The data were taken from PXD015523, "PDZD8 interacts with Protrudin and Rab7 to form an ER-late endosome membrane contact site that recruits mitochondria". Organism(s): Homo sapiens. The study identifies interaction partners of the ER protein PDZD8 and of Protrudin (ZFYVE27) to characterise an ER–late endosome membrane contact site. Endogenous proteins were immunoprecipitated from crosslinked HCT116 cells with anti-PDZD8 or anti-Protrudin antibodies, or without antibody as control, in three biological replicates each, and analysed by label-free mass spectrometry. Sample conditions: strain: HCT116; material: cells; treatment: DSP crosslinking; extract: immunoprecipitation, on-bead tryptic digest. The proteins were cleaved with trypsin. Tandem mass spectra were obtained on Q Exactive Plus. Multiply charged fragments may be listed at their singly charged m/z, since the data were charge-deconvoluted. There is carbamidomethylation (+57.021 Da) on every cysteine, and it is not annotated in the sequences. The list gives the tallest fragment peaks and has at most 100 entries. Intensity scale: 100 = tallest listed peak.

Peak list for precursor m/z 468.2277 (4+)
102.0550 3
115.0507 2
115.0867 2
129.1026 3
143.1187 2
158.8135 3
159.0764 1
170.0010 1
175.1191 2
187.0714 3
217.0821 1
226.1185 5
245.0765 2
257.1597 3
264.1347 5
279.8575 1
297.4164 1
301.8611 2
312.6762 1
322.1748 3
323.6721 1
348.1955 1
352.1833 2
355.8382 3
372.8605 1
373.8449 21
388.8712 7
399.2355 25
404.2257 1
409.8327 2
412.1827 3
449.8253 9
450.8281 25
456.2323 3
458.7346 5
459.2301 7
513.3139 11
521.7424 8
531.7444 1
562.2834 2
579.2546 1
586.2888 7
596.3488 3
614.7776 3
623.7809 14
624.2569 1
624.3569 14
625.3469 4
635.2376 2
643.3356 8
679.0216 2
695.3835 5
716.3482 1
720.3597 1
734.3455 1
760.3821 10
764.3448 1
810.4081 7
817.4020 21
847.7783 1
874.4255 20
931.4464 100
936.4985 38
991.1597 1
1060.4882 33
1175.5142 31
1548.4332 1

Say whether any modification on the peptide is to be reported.
None.

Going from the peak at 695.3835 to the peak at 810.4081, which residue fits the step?
The two peaks differ by 115.0246; this matches aspartate (D), residue mass 115.0269.

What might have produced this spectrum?
RLEPQADEGGGGGSGGGGRR
Probability: 0.99

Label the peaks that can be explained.
m/z 102.06: imm. E
m/z 115.05: GG internal
m/z 159.08: AD-CO internal
m/z 175.12: y1
m/z 187.07: AD internal
m/z 217.08: DE-CO internal
m/z 226.12: PQ internal
m/z 245.08: DE internal
m/z 312.68: b5 2+
m/z 323.67: y7 2+
m/z 348.20: b6 2+
m/z 352.18: y8 2+
m/z 399.24: b3
m/z 412.18: PQAD internal
m/z 521.74: y13-H2O 2+
m/z 579.25: y14-H2O 2+
m/z 614.78: y15-H2O 2+
m/z 623.78: y15 2+
m/z 695.38: b6
m/z 760.38: y9
m/z 810.41: b7
m/z 817.40: y10
m/z 874.43: y11
m/z 931.45: y12
m/z 1060.49: y13
m/z 1175.51: y14

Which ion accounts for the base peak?
Ion: y12. m/z: 931.4464. Corresponds to the last 12 residues (GGGGGSGGGGRR), charge 1+.